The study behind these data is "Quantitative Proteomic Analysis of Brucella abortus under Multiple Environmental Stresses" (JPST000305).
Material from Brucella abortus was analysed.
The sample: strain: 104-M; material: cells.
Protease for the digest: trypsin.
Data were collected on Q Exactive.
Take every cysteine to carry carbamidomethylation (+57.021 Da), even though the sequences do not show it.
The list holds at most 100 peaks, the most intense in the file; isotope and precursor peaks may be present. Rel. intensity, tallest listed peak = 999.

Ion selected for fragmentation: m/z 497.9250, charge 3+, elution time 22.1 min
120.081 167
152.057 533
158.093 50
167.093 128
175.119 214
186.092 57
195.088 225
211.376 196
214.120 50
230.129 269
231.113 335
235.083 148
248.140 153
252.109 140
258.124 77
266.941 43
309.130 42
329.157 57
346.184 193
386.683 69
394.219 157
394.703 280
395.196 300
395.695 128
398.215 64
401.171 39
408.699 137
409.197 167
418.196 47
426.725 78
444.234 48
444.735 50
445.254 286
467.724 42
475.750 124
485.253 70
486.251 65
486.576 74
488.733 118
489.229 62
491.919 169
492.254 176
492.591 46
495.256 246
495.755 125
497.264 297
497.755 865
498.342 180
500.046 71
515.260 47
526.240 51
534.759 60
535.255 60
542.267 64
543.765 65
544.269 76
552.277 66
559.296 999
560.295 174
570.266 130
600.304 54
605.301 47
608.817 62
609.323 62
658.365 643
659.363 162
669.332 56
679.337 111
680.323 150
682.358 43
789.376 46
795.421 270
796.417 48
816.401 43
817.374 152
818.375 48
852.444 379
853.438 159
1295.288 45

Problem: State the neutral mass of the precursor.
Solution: 1490.753 Da, obtained as 3 × (m/z − 1.00728).

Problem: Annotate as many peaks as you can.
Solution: 559.296 = y5; 658.365 = y6; 852.444 = y8; 445.254 = y4; 795.421 = y7; 495.256 = y9²⁺; 195.088 = internal HG; 175.119 = y1; 346.184 = y3; 492.254 = p-NH3³⁺; 560.295 = y5 M+1; 491.919 = p-H2O³⁺; 120.081 = imm F; 659.363 = y6 M+1; 248.140 = a2; 817.374 = b7-NH3; 680.323 = b6-NH3; 252.109 = internal NH; 408.699 = b7-H2O²⁺; 167.093 = internal HG-CO; 495.755 = y9²⁺ M+1; 679.337 = b6-H2O; 426.725 = y8²⁺; 258.124 = b2-H2O; 544.269 = y10-NH3²⁺ M+1; 485.253 = b4-H2O; 552.277 = y10²⁺; 543.765 = y10-NH3²⁺; 398.215 = y7²⁺; 542.267 = y5-NH3; 608.817 = y11²⁺; 609.323 = y11²⁺ M+1; 329.157 = y3-NH3; 600.304 = y11-NH3²⁺; 158.093 = y1-NH3; 214.120 = internal VN; 818.375 = b7-NH3 M+1; 515.260 = b9-H2O²⁺; 492.591 = p-NH3³⁺ M+1; 682.358 = y12²⁺; 309.130 = internal NHG

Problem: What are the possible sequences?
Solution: QFINHGHVNVNGR (confidence 0.99)

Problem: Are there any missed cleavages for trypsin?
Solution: No missed sites.

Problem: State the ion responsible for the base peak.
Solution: The peak at m/z 559.296 is y5: the last 5 residues (NVNGR), charge 1+.